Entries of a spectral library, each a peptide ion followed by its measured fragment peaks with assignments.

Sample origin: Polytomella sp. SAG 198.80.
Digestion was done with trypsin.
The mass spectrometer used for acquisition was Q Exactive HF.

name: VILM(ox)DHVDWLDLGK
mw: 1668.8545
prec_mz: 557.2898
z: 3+
msms:
  110.071: 7  # H immonium
  120.080: 28
  129.102: 16  # y1-H2O
  130.086: 6  # y1-NH3
  136.075: 9
  147.112: 8  # y1
  159.090: 8  # W immonium
  175.118: 17
  185.164: 31  # a2
  199.180: 6
  204.133: 16  # y2
  228.133: 7
  270.109: 11
  288.132: 6
  298.118: 9
  317.215: 24  # y3
  339.165: 8
  352.160: 6  # DHV internal
  369.154: 7
  402.242: 6
  432.245: 11  # y4
  435.711: 6
  443.197: 8
  449.215: 7
  466.250: 9
  482.258: 6
  485.209: 9
  487.297: 17
  512.288: 16
  514.303: 7
  522.892: 9
  526.748: 50
  528.314: 65
  531.293: 10
  540.905: 9
  541.781: 21  # y9^2
  545.324: 12  # y5
  548.281: 13
  599.300: 16  # y10^2
  612.282: 12
  616.337: 61
  626.284: 12
  630.351: 10
  641.312: 16
  659.322: 22
  680.342: 12
  688.361: 12
  697.356: 34
  700.323: 13
  713.372: 16
  729.411: 35
  730.862: 19
  731.396: 19  # y6
  766.344: 22
  800.462: 100
  846.422: 45  # y7
  849.400: 17
  889.346: 30
  913.379: 26
  927.496: 42  # y8-H2O
  945.495: 26  # y8
  949.314: 61
  1141.489: 68
  1190.564: 83
How sure: very high

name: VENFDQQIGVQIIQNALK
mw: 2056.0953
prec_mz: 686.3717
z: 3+
msms:
  120.081: 7  # F immonium
  129.102: 4  # y1-H2O
  136.075: 4
  147.112: 3  # y1
  175.119: 2
  199.180: 13
  201.123: 4  # a2
  219.116: 2
  227.175: 15
  229.118: 4  # b2
  242.150: 3
  244.091: 2
  255.133: 2
  260.196: 3  # y2
  277.118: 3
  285.155: 4  # GVQ internal
  299.170: 3  # QIG internal
  303.891: 3
  314.146: 2  # QNA internal
  331.233: 2  # y3
  342.131: 6
  343.162: 4  # b3
  355.124: 2
  356.191: 2  # IQN internal
  359.028: 4
  361.025: 3
  364.163: 2
  368.218: 5
  372.150: 5  # DQQ internal
  391.163: 2  # ENF internal
  398.237: 3  # QIGV internal
  410.199: 3
  427.229: 5  # QQIG internal
  436.229: 9
  445.275: 7  # y4
  451.196: 3
  455.278: 3
  462.225: 4
  467.286: 3
  476.270: 6
  496.445: 4
  507.301: 25
  538.326: 4
  547.307: 14
  555.314: 6
  573.333: 13  # y5
  597.334: 5
  605.257: 9  # b5
  625.356: 6
  641.341: 5
  646.368: 20
  662.324: 11
  726.321: 6
  759.460: 26
  799.496: 20  # y7
  844.357: 9  # b7-NH3
  861.377: 16  # b7
  910.532: 17  # y8-NH3
  916.528: 17
  927.557: 31  # y8
  1013.588: 100
  1026.567: 12
  1083.636: 34  # y10
  1144.620: 18
How sure: very high

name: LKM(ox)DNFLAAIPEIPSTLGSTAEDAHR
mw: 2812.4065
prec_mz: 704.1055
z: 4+
msms:
  120.080: 1  # F immonium
  129.102: 1
  175.118: 1  # y1
  200.102: 1
  227.101: 8  # PE internal
  340.184: 4  # IPE internal
  383.213: 3  # y3
  419.224: 2
  461.244: 1
  466.729: 1  # b8-NH3^2
  475.245: 1  # b8^2
  490.265: 1
  493.264: 1
  498.239: 2  # y4
  502.244: 1  # b9-NH3^2
  525.267: 1
  554.258: 4
  561.281: 1
  576.253: 1
  607.303: 1  # b11-NH3^2
  625.312: 3  # PEIPST internal
  627.280: 4  # y5
  653.318: 2
  662.316: 3  # y13-H2O^2
  671.320: 21  # y13^2
  689.319: 2
  698.320: 7  # y6
  710.364: 1
  715.357: 2
  727.855: 6  # y14^2
  765.358: 5  # b6
  784.455: 4
  799.366: 4  # y7
  819.363: 2
  822.897: 2
  824.439: 2
  836.398: 7
  840.912: 9  # y16^2
  843.403: 2
  850.387: 2
  861.412: 2  # b7-NH3
  886.399: 8  # y8
  890.407: 5
  892.456: 8
  907.421: 5
  926.393: 2  # y9-NH3
  943.413: 30  # y9
  949.473: 3  # b8
  956.499: 6
  1005.516: 3
  1020.506: 19  # b9
  1037.481: 3
  1056.499: 9  # y10
  1067.648: 5
  1157.539: 8  # y11
  1244.580: 11  # y12
  1323.606: 10  # y13-H2O
  1341.629: 100  # y13
How sure: very high